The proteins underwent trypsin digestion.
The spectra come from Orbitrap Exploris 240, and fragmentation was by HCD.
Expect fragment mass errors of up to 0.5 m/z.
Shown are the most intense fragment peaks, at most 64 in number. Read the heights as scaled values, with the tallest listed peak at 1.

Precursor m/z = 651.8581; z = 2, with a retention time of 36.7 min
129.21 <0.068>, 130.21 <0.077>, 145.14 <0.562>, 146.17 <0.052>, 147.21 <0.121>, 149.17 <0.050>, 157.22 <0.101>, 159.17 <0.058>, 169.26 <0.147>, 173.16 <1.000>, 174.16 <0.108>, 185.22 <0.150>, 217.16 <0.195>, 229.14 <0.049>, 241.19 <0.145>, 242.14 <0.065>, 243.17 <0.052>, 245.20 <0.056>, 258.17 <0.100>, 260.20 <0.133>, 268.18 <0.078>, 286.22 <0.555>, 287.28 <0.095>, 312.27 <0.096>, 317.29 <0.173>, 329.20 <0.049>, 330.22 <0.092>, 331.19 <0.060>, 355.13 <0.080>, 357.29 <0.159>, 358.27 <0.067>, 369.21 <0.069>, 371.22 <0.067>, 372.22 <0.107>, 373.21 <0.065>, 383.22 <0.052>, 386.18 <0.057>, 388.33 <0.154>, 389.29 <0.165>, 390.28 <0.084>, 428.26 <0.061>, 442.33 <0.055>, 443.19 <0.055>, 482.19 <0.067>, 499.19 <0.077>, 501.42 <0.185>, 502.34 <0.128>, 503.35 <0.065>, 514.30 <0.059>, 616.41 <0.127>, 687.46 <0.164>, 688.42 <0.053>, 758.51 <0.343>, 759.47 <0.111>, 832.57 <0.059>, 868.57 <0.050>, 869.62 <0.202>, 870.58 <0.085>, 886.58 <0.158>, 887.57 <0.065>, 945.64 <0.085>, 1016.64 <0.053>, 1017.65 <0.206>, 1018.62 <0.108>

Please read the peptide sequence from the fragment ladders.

Precursor m/z = 651.8581, charge = 2+, neutral mass = 1301.702 Da.

For the y series, read from the C-terminus and start from water plus a proton (19.018):
y1 147.21: +128.19 = K/Q
y2 260.20: +112.99 = L/I
y3 317.29: +57.09 = G
y4 388.33: +71.04 = A
y5 501.42: +113.09 = L/I
y(n) 758.51: +257.09 = a gap (could be A + W, or E + K/Q, or R + T, in either order)
y(n) 886.58: +128.07 = K/Q
y(n) 1017.65: +131.07 = M
The gap from the last y ion to the whole peptide (MH+) is 285.06, which corresponds to a gap (could be E + R, or V + W, in either order)

Start at 1.007 (a proton) and follow the b series from the N-terminus:
b2 173.16: +172.15 = a gap (could be A + T, or D + G, in either order)
b3 286.22: +113.06 = L/I

That gives [172.15 Da]LM(K/Q)[257.09 Da]LAGL(K/Q); these steps do not settle the rest. Mass does not tell L from I, so L stands for either.

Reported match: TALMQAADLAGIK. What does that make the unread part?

172.15 = TA (calculated 172.085)
257.09 = AAD (calculated 257.101)
The whole peptide comes to 1301.701 Da, against 1301.702 measured.

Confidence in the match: 0.99
Peak identities:
y1 +K: 147.21
y2 +I: 260.20
y3 +G: 317.29
y4 +A: 388.33
y5 +L: 501.42
y8 +AAD: 758.51
y9 +Q: 886.58
y10 +M: 1017.65
b2 +TA: 173.16
b3 +L: 286.22
y1-H2O: 129.21
y1-NH3: 130.21
y9-H2O: 868.57
y9-NH3: 869.62
b3-H2O: 268.18
a2: 145.14
a3: 258.17
a4: 389.29
y6 or b6: 616.41
y7 or b7: 687.46
y8 isotope: 759.47
y9-NH3 isotope: 870.58
y10 isotope: 1018.62